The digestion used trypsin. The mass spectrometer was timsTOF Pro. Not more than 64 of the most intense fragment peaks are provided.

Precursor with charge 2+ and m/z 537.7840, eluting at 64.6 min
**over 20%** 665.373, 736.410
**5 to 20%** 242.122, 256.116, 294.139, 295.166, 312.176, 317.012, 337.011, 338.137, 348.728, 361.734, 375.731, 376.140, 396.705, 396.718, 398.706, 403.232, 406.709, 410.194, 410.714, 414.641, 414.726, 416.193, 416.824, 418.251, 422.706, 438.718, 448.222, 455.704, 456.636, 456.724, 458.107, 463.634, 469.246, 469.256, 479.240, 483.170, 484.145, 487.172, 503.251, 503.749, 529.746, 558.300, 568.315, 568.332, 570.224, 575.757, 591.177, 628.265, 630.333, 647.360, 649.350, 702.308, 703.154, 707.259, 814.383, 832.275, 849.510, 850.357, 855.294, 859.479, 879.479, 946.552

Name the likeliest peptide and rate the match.
[-17.0265]-QNIAPVFFR - 0.99

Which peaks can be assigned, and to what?
469.256	y3
568.332	y4
665.373	y5
736.410	y6
849.510	y7

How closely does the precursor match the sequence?
Calc. m/z 537.7902, error -11.5 ppm.

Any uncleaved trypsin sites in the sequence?
No.